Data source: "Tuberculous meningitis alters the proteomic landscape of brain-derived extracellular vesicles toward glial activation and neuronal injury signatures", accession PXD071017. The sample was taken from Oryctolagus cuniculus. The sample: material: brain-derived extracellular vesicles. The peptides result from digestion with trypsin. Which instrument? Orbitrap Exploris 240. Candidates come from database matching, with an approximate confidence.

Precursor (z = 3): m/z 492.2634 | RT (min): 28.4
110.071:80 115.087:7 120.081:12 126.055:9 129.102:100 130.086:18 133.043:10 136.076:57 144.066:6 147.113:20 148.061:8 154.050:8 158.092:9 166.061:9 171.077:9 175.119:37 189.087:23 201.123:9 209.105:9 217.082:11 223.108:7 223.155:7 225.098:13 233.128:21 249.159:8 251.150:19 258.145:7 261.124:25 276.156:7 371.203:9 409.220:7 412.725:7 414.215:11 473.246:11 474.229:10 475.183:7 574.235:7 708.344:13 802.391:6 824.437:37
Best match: YKPYVPLHTNSR
Certainty: uncertain
Fragment ions: y1 at 175.12, y7 at 824.44, y7^2+ at 412.73, y1-NH3 at 158.09, b3-H2O at 371.20, immonium H at 110.07, immonium Y at 136.08